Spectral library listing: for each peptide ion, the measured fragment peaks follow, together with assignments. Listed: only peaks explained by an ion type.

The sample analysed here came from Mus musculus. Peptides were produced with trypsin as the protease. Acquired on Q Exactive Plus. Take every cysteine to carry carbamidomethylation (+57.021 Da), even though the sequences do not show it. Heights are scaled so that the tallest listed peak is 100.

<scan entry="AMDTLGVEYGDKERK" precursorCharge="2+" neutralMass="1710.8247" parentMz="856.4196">
<Mz>129.102 136.076 175.090 189.087 203.085 215.140 217.082 303.214 318.111 348.124 401.150 419.159 432.255 504.245 514.231 560.350 571.254 589.264 675.383 697.871 732.400 895.462 1006.489 1024.500 1123.586 1180.591 1293.683</Mz>
<rel>6 4 21 4 18 4 6 6 12 4 23 30 12 7 5 34 4 12 4 4 17 35 6 50 21 100 18</rel>
<assignment>"y1-H2O" "immonium Y" "a2" "int DT-CO" "b2" "int TL" "int DT" "y2" "b3" "int MDT" "b4-H2O" "b4" "y3" "y8-NH3^2" "b5-H2O" "y4" "b6-H2O" "b6" "y5" "y12^2" "y6" "y7" "y8-H2O" "y8" "y9" "y10" "y11"</assignment>
</scan>
How sure: confident, 99%